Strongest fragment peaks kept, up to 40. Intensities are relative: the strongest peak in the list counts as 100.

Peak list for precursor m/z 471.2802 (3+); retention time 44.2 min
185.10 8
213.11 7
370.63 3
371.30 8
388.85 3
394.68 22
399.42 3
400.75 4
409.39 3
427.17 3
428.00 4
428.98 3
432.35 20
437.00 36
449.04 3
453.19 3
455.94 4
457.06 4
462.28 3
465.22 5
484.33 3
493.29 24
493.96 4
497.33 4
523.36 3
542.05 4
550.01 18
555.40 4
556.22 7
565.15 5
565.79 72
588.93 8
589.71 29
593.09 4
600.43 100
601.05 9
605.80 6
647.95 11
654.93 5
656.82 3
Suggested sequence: VLTLLRPQMQGR
Conf.: 90%
Also possible: nothing close
Modified residues: none; Formula: C61H110N20O16S; Calculated monoisotopic mass: 1410.8129 Da; Bond coverage: 4 of 11; Neutral mass: 1410.819 Da; Residues the ladder does not order: V1-L2, R6-R12
What each peak is:
y7^2+: 437.00
y8^2+: 493.29
y9^2+: 550.01
y10^2+: 600.43
b2: 213.11
b4: 427.17
y11-18^2+: 647.95
a2: 185.10

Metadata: This one is from Acidithiobacillus caldus. Acetone-precipitated proteins dissolved in urea/thiourea, reduced with DTT, alkylated with iodoacetamide, digested with LysC then trypsin, desalted on STAGE tips; nano-LC with a 180 min gradient, Orbitrap MS/MS, positive mode, data-dependent acquisition. The sample: strain: DSM 8584; genome: GCF_000175575.2; setting: axenic continuous culture, 38 °C; medium: Mackintosh basal salt medium with 5 mM potassium tetrathionate, pH 2.0. The proteins were cleaved with trypsin. MS/MS on LTQ Orbitrap Elite, fragmentation by CID. Fragments were measured at unit resolution, so match them within 0.5 m/z.